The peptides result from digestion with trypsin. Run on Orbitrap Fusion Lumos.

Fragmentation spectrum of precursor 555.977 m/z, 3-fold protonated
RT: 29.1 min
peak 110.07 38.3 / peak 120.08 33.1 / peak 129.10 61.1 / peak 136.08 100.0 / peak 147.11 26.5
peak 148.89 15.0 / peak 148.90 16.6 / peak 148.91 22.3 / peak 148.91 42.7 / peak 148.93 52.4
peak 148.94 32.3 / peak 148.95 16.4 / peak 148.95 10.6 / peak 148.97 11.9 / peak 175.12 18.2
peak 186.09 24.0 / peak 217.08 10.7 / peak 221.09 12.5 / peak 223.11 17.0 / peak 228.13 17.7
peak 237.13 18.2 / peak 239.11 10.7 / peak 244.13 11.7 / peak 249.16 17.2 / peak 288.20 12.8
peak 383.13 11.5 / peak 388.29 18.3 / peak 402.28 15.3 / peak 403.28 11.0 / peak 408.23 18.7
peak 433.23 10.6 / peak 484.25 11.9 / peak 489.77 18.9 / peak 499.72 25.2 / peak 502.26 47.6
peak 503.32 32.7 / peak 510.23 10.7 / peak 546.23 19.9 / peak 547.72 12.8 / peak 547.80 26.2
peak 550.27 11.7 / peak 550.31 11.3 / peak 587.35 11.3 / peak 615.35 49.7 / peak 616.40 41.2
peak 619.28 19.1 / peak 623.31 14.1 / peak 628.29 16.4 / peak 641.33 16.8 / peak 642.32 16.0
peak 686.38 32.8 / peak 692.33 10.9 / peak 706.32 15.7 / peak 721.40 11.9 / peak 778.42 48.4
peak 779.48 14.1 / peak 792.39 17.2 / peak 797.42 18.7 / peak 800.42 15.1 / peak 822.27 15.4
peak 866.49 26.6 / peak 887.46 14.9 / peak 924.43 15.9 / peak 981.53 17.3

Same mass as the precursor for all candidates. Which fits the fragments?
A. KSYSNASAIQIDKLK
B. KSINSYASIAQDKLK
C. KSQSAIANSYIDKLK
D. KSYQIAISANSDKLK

C. Matches among the b and y ions: 4 for A, 3 for B, 11 for C and 3 for D.

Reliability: 99%
Marked peaks: 147.11 = y1 | 388.29 = y3 | 503.32 = y4 | 616.40 = y5 | 779.48 = y6 | 866.49 = y7 | 502.26 = b5 | 615.35 = b6 | 686.38 = b7 | 800.42 = b8 | 887.46 = b9 | 129.10 = y1-H2O | 484.25 = b5-H2O | 587.35 = a6 | 550.31 = prec-NH3³⁺ | 136.08 = Imm-Y